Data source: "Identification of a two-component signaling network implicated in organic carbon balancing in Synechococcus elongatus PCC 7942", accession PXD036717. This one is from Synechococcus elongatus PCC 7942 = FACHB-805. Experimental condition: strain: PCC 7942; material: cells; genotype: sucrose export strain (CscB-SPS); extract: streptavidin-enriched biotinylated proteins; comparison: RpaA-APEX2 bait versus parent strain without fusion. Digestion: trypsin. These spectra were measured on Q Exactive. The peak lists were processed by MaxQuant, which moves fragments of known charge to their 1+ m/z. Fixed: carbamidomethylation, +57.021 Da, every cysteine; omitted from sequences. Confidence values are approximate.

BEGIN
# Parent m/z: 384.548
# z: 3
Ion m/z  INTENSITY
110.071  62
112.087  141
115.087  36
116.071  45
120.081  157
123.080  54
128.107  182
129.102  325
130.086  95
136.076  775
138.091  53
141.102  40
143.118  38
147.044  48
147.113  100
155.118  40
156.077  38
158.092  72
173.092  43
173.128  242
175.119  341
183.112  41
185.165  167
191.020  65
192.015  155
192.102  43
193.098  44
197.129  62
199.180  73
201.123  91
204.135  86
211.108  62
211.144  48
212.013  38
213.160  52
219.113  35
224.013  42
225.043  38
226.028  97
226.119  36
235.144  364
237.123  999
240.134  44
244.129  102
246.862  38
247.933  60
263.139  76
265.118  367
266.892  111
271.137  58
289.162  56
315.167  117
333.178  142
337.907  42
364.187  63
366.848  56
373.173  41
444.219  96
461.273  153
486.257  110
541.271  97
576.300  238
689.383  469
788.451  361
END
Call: VTYVIDKEGK
Estimated confidence: high
Next best: none close
PTMs: none
Explained intensity: 41%
Cleavages seen: 8 of 9
Observed mass: 1150.622 Da
Order not shown by the fragments: V1-T2
Annotated peaks: y1-18 at 129.102, y1-17 at 130.086, immonium Y at 136.076, y1 at 147.113, a2 at 173.128, b2-18 at 183.112, b2 at 201.123, y2 at 204.135, y3-18 at 315.167, y3 at 333.178, b3 at 364.187, int. DKE at 373.173, y4 at 461.273, int. IDKE at 486.257, y5 at 576.300, y6 at 689.383, y7 at 788.451